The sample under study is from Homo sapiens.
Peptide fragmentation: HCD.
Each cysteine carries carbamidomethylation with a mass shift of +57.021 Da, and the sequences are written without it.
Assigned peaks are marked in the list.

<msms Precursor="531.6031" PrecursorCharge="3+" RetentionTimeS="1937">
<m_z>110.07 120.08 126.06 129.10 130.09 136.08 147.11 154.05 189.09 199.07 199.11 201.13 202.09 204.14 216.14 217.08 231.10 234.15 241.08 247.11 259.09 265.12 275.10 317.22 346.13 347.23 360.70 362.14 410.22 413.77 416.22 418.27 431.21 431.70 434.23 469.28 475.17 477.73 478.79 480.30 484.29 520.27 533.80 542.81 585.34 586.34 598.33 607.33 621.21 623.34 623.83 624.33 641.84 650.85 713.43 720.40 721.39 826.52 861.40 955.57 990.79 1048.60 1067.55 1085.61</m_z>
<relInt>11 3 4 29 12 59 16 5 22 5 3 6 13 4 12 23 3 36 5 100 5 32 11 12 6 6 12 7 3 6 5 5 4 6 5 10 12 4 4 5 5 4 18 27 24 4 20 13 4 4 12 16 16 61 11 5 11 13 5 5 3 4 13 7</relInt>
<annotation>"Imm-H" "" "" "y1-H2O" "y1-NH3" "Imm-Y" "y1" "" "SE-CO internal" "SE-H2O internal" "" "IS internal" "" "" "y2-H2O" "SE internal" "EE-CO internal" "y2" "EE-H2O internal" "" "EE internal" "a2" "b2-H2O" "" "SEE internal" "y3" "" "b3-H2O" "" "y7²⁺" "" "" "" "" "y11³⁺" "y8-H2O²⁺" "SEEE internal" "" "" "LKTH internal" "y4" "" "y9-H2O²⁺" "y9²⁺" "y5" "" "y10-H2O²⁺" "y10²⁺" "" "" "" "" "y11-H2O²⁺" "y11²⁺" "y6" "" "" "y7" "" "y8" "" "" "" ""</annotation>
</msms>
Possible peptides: {"EYSEEELKTHISK": 0.99}
Formula: C69H109N17O26
Theoretical neutral mass: 1591.7730 Da
Error: +9.1 ppm
Cleavages seen: 11 of 12
Protein: X-ray repair cross-complementing protein 6 (XRCC6, P12956)
Taxon: Homo sapiens
Order taken from the database: E1-Y2